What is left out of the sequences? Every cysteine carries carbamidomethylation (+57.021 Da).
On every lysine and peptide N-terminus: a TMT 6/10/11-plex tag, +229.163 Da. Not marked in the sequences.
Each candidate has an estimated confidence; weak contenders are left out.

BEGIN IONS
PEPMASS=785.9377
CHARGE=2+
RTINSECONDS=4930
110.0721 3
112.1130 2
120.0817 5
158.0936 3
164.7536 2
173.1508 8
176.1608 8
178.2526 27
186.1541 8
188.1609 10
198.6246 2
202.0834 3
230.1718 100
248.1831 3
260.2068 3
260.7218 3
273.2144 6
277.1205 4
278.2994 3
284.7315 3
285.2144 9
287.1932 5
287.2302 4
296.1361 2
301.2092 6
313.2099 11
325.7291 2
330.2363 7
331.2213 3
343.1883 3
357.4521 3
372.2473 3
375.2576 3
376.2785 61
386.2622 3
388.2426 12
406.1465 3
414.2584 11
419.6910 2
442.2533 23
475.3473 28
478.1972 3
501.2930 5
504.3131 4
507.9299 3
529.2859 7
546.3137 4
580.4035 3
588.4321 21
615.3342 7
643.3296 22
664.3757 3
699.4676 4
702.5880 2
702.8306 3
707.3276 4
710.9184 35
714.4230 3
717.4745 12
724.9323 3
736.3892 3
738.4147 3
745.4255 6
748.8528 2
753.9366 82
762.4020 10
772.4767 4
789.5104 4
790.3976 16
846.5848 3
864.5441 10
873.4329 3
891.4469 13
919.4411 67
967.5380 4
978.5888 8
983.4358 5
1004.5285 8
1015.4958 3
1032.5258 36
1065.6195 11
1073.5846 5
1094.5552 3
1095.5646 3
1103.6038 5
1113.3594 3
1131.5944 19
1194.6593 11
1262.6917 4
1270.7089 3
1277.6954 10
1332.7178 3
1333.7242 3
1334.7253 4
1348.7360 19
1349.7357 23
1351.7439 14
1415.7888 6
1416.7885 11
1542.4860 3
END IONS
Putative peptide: M[Oxidation]ESNFELVK
Match confidence: 99%
Lower-ranked matches: none close
Modified residues: oxidation on M1; Molecular formula: C64[13C]8H117N13[15N]2O21S; Bonds covered: 8 of 8; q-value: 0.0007; Species: Desulfitobacterium hafniense; Neutral mass: 1569.861 Da; Residues the ladder does not order: none
Ions assigned: y1 376.28, y2 475.35, y3 588.43, y4 717.47, y5 864.54, y6 978.59, y7 1065.62, y8 1194.66, b4 707.33, b6 983.44, y4-H2O 699.47, b2-CH4SO 442.25, b3-CH4SO 529.29, b4-CH4SO 643.33, b5-CH4SO 790.40, b6-CH4SO 919.44, b7-CH4SO 1032.53, b8-CH4SO 1131.59, parent-CH4SO^2 753.94, F immonium 120.08, cleaved tag 230.17

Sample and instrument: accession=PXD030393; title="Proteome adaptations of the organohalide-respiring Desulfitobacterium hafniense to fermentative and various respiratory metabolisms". Organism(s): Desulfitobacterium hafniense DCB-2. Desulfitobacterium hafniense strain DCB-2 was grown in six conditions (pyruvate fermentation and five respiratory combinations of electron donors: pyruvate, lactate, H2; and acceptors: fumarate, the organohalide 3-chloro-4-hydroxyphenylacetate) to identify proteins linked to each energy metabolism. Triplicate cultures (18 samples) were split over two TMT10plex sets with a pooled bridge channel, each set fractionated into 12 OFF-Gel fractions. Experimental condition: strain: DCB-2; material: cells; extract: OFF-Gel peptide fraction; fraction: 02. Peptides were generated by digestion with trypsin. Peptides were fragmented with HCD and the spectra were recorded on Orbitrap Fusion Lumos.